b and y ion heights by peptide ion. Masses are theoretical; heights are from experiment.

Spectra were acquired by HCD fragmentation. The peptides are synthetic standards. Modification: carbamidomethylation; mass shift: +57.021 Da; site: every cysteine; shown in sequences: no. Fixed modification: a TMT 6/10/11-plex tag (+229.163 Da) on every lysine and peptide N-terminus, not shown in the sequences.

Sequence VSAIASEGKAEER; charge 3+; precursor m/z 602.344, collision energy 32
BEGIN PEAKS
175.12 ... 3501 (y1)
304.16 ... 6699 (y2)
329.24 ... 1801 (b1)
416.27 ... 600 (b2)
459.76 ... 3799 (y6 2+)
487.31 ... 1600 (b3)
504.24 ... 300 (y4)
524.29 ... 300 (y7 2+)
567.80 ... 500 (y8 2+)
600.39 ... 2000 (b4)
651.40 ... 1600 (b9 2+)
659.86 ... 600 (y10 2+)
671.43 ... 1300 (b5)
686.91 ... 1500 (b10 2+)
695.38 ... 900 (y11 2+)
738.90 ... 4900 (y12 2+)
751.43 ... 10000 (b11 2+)
758.46 ... 400 (b6)
815.96 ... 5098 (b12 2+)
887.50 ... 1200 (b7)
918.52 ... 400 (y6)
1134.60 ... 300 (y8)
1205.63 ... 400 (y9)
1318.72 ... 200 (y10)
1476.79 ... 200 (y12)
END PEAKS

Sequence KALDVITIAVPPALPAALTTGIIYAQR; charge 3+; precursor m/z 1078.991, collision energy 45
BEGIN PEAKS
175.12 ... 600 (y1)
294.22 ... 100 (b1 2+)
303.18 ... 100 (y2)
329.74 ... 200 (b2 2+)
374.21 ... 200 (y3)
386.28 ... 400 (b3 2+)
443.79 ... 10000 (b4 2+)
493.33 ... 4299 (b5 2+)
537.28 ... 300 (y4)
549.87 ... 3000 (b6 2+)
587.43 ... 900 (b1)
600.39 ... 2600 (b7 2+)
650.36 ... 200 (y5)
656.93 ... 200 (b8 2+)
658.47 ... 500 (b2)
692.45 ... 100 (b9 2+)
763.45 ... 100 (y6)
771.55 ... 400 (b3)
820.47 ... 400 (y7)
886.58 ... 3501 (b4)
921.52 ... 300 (y8)
985.64 ... 1400 (b5)
1022.56 ... 500 (y9)
1098.73 ... 900 (b6)
1135.65 ... 300 (y10)
1199.78 ... 700 (b7)
1206.68 ... 300 (y11)
1277.72 ... 200 (y12)
1312.86 ... 200 (b8)
1374.77 ... 1400 (y13)
1383.90 ... 200 (b9)
1487.86 ... 100 (y14)
1558.90 ... 100 (y15)
1655.95 ... 200 (y16)
1753.00 ... 400 (y17)
END PEAKS

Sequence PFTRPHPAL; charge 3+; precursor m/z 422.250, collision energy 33
BEGIN PEAKS
132.10 ... 200 (y1)
203.14 ... 200 (y2)
300.19 ... 700 (y3)
366.22 ... 400 (b4 2+)
414.75 ... 300 (b5 2+)
474.29 ... 200 (b2)
483.28 ... 10000 (b6 2+)
531.81 ... 200 (b7 2+)
567.32 ... 400 (b8 2+)
828.49 ... 100 (b5)
END PEAKS

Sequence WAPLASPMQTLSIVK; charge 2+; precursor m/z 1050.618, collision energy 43
BEGIN PEAKS
376.28 ... 6401 (y1)
416.25 ... 10000 (b1)
475.34 ... 3000 (y2)
487.29 ... 6899 (b2)
584.34 ... 700 (b3)
588.43 ... 1100 (y3)
675.46 ... 1700 (y4)
697.42 ... 2000 (b4)
768.46 ... 1400 (b5)
788.54 ... 600 (y5)
855.49 ... 1400 (b6)
889.59 ... 500 (y6)
1017.65 ... 200 (y7)
1083.59 ... 200 (b8)
1148.69 ... 100 (y8)
1245.74 ... 300 (y9)
1332.78 ... 100 (y10)
END PEAKS

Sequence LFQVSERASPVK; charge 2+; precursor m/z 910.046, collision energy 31
BEGIN PEAKS
343.25 ... 7754 (b1)
376.28 ... 10000 (y1)
443.79 ... 2245 (y6 2+)
490.32 ... 3062 (b2)
572.40 ... 6328 (y3)
618.38 ... 3469 (b3)
659.43 ... 2245 (y4)
717.45 ... 2856 (b4)
722.41 ... 2041 (b11 2+)
730.47 ... 2041 (y5)
738.92 ... 1021 (y11 2+)
886.57 ... 3674 (y6)
933.52 ... 3877 (b6)
1089.63 ... 2041 (b7)
1102.64 ... 3062 (y8)
1247.69 ... 3062 (b9)
1329.77 ... 2041 (y10)
1443.82 ... 3062 (b11)
END PEAKS

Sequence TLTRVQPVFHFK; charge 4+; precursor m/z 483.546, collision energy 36
BEGIN PEAKS
262.18 ... 100 (y2 2+)
330.71 ... 2200 (y3 2+)
331.22 ... 900 (b1)
351.23 ... 400 (b4 2+)
376.28 ... 5298 (y1)
400.76 ... 500 (b5 2+)
404.24 ... 400 (y4 2+)
444.30 ... 400 (b2)
464.79 ... 5898 (b6 2+)
470.28 ... 400 (b10 3+)
502.30 ... 400 (y6 2+)
513.32 ... 1600 (b7 2+)
523.34 ... 10000 (y2)
545.35 ... 200 (b3)
562.85 ... 7100 (b8 2+)
636.39 ... 8799 (b9 2+)
660.40 ... 1700 (y3)
704.92 ... 800 (b10 2+)
807.47 ... 500 (y4)
928.58 ... 200 (b6)
1124.70 ... 400 (b8)
1271.77 ... 300 (b9)
END PEAKS

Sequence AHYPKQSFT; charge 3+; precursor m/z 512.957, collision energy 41
BEGIN PEAKS
120.07 ... 200 (y1)
219.64 ... 1000 (b2 2+)
267.13 ... 200 (y2)
301.17 ... 300 (b3 2+)
301.21 ... 3601 (b1)
438.27 ... 10000 (b2)
528.32 ... 1100 (b5 2+)
592.35 ... 300 (b6 2+)
601.33 ... 2400 (b3)
839.48 ... 200 (y5)
936.54 ... 500 (y6)
END PEAKS

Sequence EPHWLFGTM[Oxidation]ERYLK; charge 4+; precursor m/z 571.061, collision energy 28
BEGIN PEAKS
297.17 ... 5000 (b3 2+)
359.21 ... 4167 (b1)
376.28 ... 833 (y1)
390.21 ... 9165 (b4 2+)
446.75 ... 5000 (b5 2+)
520.28 ... 833 (b6 2+)
593.32 ... 9165 (b3)
621.84 ... 4167 (y8 2+)
641.68 ... 2500 (y13 3+)
695.37 ... 10000 (y9 2+)
751.92 ... 5000 (y10 2+)
844.96 ... 1666 (y11 2+)
END PEAKS

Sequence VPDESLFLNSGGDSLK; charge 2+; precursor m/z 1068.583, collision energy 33
BEGIN PEAKS
329.24 ... 10000 (b1)
376.28 ... 2800 (y1)
426.29 ... 200 (b2)
489.36 ... 500 (y2)
541.32 ... 3000 (b3)
576.39 ... 5298 (y3)
670.36 ... 800 (b4)
691.42 ... 400 (y4)
748.44 ... 600 (y5)
757.39 ... 900 (b5)
805.46 ... 1400 (y6)
870.48 ... 1000 (b6)
892.49 ... 1700 (y7)
904.47 ... 1200 (y15 2+)
1006.54 ... 2400 (y8)
1017.55 ... 1200 (b7)
1119.62 ... 1600 (y9)
1130.63 ... 900 (b8)
1244.67 ... 500 (b9)
1266.69 ... 1500 (y10)
1331.70 ... 300 (b10)
1379.77 ... 200 (y11)
1388.73 ... 200 (b11)
1466.81 ... 600 (y12)
1560.77 ... 700 (b13)
1595.85 ... 700 (y13)
1807.93 ... 1500 (y15)
END PEAKS

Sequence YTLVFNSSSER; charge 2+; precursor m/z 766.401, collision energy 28
BEGIN PEAKS
175.12 ... 9502 (y1)
304.16 ... 600 (y2)
391.19 ... 800 (y3)
393.23 ... 10000 (b1)
478.23 ... 1000 (y4)
494.28 ... 4900 (b2)
565.26 ... 1500 (y5)
607.37 ... 6802 (b3)
679.30 ... 1500 (y6)
706.43 ... 9199 (b4)
826.37 ... 6099 (y7)
853.50 ... 3101 (b5)
925.44 ... 4099 (y8)
967.55 ... 2200 (b6)
1038.52 ... 3301 (y9)
1054.58 ... 1300 (b7)
1139.57 ... 7798 (y10)
1141.61 ... 1600 (b8)
1228.64 ... 700 (b9)
1357.68 ... 3101 (b10)
END PEAKS

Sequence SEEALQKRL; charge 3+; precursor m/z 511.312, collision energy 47
BEGIN PEAKS
132.10 ... 700 (y1)
288.20 ... 800 (y2)
317.20 ... 1700 (b1)
387.26 ... 400 (y4 2+)
446.24 ... 5200 (b2)
479.32 ... 600 (y6 2+)
543.85 ... 300 (y7 2+)
575.29 ... 10000 (b3)
608.37 ... 600 (y8 2+)
646.32 ... 7100 (b4)
759.41 ... 1700 (b5)
773.52 ... 300 (y4)
887.47 ... 900 (b6)
END PEAKS

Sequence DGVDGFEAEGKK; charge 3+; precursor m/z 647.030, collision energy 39
BEGIN PEAKS
345.20 ... 10000 (b1)
367.27 ... 600 (y2 2+)
376.28 ... 8901 (y1)
395.78 ... 4700 (y3 2+)
402.22 ... 2300 (b2)
460.30 ... 1300 (y4 2+)
495.82 ... 4600 (y5 2+)
501.29 ... 2700 (b3)
560.34 ... 900 (y6 2+)
616.31 ... 9902 (b4)
633.88 ... 400 (y7 2+)
662.39 ... 6099 (y8 2+)
673.34 ... 2900 (b5)
719.90 ... 1600 (y9 2+)
769.43 ... 700 (y10 2+)
782.41 ... 800 (b11 2+)
790.56 ... 1300 (y3)
797.95 ... 1801 (y11 2+)
820.40 ... 1700 (b6)
919.60 ... 500 (y4)
949.45 ... 2000 (b7)
990.63 ... 1200 (y5)
1020.48 ... 1100 (b8)
1149.53 ... 500 (b9)
END PEAKS

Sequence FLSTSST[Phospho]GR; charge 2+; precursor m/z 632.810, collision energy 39
BEGIN PEAKS
175.12 ... 8799 (y1)
232.14 ... 9399 (y2)
377.24 ... 10000 (b1)
490.32 ... 5298 (b2)
577.35 ... 4399 (b3)
678.40 ... 3999 (b4)
765.43 ... 4299 (b5)
852.47 ... 800 (b6)
END PEAKS